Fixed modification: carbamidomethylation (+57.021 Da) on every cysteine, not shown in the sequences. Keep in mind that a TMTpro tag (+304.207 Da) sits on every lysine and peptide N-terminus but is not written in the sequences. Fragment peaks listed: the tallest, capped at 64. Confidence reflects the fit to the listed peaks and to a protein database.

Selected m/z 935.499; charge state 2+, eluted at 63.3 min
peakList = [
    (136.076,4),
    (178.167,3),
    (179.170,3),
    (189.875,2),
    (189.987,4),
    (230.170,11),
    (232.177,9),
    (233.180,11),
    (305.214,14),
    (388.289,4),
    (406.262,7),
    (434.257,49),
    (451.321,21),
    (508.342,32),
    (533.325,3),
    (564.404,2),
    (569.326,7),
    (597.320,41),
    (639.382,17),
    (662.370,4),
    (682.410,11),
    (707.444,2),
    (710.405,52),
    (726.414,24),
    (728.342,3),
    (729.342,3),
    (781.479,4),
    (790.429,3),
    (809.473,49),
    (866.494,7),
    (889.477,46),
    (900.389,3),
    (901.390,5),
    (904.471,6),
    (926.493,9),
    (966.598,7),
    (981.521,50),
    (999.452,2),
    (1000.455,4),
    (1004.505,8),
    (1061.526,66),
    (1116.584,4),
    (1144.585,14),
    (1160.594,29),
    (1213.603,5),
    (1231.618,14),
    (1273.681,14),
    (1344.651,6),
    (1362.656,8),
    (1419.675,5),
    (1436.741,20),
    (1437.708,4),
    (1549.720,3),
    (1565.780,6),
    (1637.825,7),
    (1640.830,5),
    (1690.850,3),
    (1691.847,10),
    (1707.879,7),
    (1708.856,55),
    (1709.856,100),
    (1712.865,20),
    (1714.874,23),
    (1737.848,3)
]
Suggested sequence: EYLVGDYSMGK
How sure: 0.99
Chemical formula: C72[13C]14H134N14[15N]4O25S; Intensity explained: 65%; Backbone bonds with an ion: 10 of 10; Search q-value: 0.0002; From protein: Brefeldin A-inhibited guanine nucleotide-exchange protein 3 (Arfgef3, Q3UGY8); Species: Mus musculus; Stretches of unproven order: none
Peak assignments: y1 +K at 451.321; y2 +G at 508.342; y3 +M at 639.382; y4 +S at 726.414; y5 +Y at 889.477; y6 +D at 1004.505; y7 +G at 1061.526; y8 +V at 1160.594; y9 +L at 1273.681; y10 +Y at 1436.741; b1 +E at 434.257; b2 +Y at 597.320; b3 +L at 710.405; b4 +V at 809.473; b5 +G at 866.494; b6 +D at 981.521; b7 +Y at 1144.585; b8 +S at 1231.618; b9 +M at 1362.656; b10 +G at 1419.675; b8-H2O at 1213.603; b9-H2O at 1344.651; a1 at 406.262; a2 at 569.326; a3 at 682.410; a4 at 781.479; a7 at 1116.584; precursor-H2O^2 at 926.493; imm. Y at 136.076; tag ion at 305.214

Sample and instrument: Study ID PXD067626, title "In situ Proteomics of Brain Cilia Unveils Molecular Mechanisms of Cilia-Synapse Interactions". Derived from Mus musculus. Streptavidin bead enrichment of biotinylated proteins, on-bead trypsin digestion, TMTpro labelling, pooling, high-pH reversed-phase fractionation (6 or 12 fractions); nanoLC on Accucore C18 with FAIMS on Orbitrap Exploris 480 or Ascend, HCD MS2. The sample: extract: streptavidin-enriched biotinylated proteins; fraction: fraction 6. Peptides were produced with trypsin as the protease. Fragmentation method: HCD.